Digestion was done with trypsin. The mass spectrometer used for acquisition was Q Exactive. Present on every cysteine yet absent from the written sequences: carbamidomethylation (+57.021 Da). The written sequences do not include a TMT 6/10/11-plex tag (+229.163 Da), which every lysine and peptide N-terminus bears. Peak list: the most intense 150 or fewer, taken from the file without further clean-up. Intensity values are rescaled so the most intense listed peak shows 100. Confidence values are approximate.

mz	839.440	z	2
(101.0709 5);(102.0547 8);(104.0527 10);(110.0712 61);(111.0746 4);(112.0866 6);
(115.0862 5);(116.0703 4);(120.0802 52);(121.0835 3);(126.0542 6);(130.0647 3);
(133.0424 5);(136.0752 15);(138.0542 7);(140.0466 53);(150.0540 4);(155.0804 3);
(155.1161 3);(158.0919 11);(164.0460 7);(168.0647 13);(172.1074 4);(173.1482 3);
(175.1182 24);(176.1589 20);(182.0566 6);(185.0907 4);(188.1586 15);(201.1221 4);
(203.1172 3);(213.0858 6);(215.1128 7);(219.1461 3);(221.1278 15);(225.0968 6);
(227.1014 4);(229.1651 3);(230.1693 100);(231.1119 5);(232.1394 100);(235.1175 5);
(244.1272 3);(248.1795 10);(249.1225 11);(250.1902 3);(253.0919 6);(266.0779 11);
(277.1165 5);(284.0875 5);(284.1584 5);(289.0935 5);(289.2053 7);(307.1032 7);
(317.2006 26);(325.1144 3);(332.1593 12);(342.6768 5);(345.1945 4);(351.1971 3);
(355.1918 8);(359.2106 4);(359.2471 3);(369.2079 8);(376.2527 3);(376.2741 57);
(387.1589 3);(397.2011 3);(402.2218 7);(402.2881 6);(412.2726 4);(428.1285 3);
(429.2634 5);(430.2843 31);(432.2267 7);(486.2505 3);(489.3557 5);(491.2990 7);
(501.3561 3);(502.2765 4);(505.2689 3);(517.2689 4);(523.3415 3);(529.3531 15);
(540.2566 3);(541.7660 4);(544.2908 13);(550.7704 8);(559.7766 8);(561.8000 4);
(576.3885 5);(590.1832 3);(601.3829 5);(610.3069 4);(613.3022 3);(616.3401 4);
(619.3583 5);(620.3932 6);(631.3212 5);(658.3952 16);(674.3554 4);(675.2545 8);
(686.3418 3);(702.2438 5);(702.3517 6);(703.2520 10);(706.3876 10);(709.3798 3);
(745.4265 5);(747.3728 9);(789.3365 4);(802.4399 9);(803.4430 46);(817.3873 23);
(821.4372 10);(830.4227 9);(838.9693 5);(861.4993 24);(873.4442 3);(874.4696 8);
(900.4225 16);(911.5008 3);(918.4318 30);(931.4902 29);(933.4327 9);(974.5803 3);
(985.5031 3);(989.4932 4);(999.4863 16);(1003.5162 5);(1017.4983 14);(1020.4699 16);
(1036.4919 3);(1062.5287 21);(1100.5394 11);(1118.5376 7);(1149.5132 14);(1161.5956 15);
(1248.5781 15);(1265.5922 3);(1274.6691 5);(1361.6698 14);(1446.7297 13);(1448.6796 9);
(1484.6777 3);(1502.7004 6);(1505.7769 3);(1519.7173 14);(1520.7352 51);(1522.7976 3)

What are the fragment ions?
y1 (175.1182), y2 (232.1394), y5 (517.2689), y6 (616.3401), y7 (747.3728), y9 (933.4327), y10 (1020.4699), y11 (1149.5132), y12 (1248.5781), y13 (1361.6698), b1 (317.2006), b2 (430.2843), b3 (529.3531), b4 (658.3952), b5 (745.4265), b6 (802.4399), b7 (931.4902), b8 (1062.5287), b9 (1161.5956), b10 (1274.6691), b12 (1446.7297), y1-NH3 (158.0919), y2-NH3 (215.1128), y4-NH3 (387.1589), b2-H2O (412.2726), a1 (289.2053), a2 (402.2881), a3 (501.3561), parent-H2O^2 (830.4227), imm(E) (102.0547), imm(M) (104.0527), imm(R-NH3) (112.0866), cleaved tag (230.1693)

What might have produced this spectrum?
* SLVESGEMVLGDGR: firm, 99%

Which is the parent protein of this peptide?
ATPase dynein-related AAA domain-containing protein (NEMVEDRAFT_v1g1563, A7T4U1), residues 96 to 109.